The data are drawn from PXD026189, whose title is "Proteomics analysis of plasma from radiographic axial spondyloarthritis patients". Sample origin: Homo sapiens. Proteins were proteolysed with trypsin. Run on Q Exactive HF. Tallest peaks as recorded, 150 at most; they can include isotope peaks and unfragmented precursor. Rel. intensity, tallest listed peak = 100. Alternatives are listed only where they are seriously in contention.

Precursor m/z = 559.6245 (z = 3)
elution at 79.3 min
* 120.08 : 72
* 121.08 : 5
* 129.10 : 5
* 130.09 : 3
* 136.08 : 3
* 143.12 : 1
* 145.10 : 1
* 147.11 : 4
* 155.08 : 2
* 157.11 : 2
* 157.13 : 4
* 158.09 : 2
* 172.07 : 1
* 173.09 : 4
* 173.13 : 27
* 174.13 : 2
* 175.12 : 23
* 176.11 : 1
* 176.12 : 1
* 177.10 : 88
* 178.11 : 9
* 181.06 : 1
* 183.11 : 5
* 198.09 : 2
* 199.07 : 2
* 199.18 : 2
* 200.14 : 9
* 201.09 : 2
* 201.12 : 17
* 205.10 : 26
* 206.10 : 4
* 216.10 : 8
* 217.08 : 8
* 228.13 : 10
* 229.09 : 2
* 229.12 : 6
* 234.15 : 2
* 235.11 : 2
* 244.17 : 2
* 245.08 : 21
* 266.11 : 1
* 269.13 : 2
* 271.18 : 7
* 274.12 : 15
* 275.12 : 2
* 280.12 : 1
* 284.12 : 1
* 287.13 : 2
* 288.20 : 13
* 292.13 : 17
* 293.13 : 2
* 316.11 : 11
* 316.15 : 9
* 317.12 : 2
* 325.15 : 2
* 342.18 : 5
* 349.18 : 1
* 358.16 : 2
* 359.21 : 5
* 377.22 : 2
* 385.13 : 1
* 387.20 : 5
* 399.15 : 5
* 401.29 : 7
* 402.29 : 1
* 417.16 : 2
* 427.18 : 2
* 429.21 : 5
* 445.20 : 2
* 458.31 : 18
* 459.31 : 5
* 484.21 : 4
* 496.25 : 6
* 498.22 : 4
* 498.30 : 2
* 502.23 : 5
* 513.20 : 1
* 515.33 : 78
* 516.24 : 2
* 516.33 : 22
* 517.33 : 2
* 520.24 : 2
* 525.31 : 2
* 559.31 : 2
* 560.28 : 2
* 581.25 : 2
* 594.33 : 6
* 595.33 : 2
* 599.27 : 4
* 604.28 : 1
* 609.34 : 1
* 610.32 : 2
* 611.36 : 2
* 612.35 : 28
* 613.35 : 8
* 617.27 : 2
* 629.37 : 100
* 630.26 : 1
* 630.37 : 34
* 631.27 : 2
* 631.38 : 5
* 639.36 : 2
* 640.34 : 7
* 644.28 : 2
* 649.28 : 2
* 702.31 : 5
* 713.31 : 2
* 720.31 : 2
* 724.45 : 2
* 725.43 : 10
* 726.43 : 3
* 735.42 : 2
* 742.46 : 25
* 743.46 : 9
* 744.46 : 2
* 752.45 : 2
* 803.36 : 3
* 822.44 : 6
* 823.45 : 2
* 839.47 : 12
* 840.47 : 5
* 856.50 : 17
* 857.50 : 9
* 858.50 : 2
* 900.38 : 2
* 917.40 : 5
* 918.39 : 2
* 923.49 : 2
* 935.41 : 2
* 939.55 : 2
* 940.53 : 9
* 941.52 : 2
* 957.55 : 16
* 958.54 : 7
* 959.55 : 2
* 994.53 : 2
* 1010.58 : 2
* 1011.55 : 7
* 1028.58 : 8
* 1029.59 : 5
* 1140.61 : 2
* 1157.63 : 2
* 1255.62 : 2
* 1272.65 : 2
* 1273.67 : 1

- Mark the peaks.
    120.08 Imm-F
  121.08 Imm-F 13C
  145.10 int AT-CO
  155.08 int AT-H2O
  157.11 y1-H2O
  158.09 y1-NH3
  172.07 int NG
  173.09 int AT
  173.13 int SL-CO
  174.13 int SL-CO 13C
  175.12 y1
  176.12 y1 13C
  177.10 a2
  178.11 a2 13C
  183.11 int SL-H2O
  198.09 int TN-H2O
  200.14 int NL-CO
  201.09 int EA
  201.12 int SL
  205.10 b2
  206.10 b2 13C
  216.10 int TN
  217.08 int DE-CO
  228.13 int NL
  229.09 int NGG
  229.12 int LD
  235.11 int FS
  245.08 int DE
  269.13 int ATN-H2O
  271.18 y2-NH3
  274.12 b3-H2O
  275.12 b3-H2O 13C
  287.13 int ATN
  288.20 y2
  292.13 b3
  293.13 b3 13C
  316.11 int DEA
  317.12 int DEA 13C
  342.18 int NLN
  358.16 int LDE
  387.20 b4-H2O
  401.29 y3
  402.29 y3 13C
  417.16 int DEAT
  458.31 y4
  459.31 y4 13C
  498.30 y5-NH3
  502.23 b5-H2O
  515.33 y5
  516.33 y5 13C
  517.33 y5 13C2
  520.24 b5
  612.35 y6-NH3
  613.35 y6-NH3 13C
  629.37 y6
  630.37 y6 13C
  631.27 b6-H2O
  631.38 y6 13C2
  649.28 b6
  702.31 b7-H2O
  725.43 y7-NH3
  726.43 y7-NH3 13C
  742.46 y7
  743.46 y7 13C
  803.36 b8-H2O
  839.47 y8-NH3
  840.47 y8-NH3 13C
  856.50 y8
  857.50 y8 13C
  858.50 y8 13C2
  917.40 b9-H2O
  918.39 b9-H2O 13C
  935.41 b9
  940.53 y9-NH3
  957.55 y9
  958.54 y9 13C
  959.55 y9 13C2
  1010.58 y10-H2O
  1011.55 y10-NH3
  1028.58 y10
  1029.59 y10 13C
  1157.63 y11
  1255.62 y12-NH3
  1272.65 y12
  1273.67 y12 13C

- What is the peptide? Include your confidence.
  GFSLDEATNLNGGLLR [99%]

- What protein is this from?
  Inter-alpha-trypsin inhibitor heavy chain H1 (ITIH1, P19827), residues 361 to 376.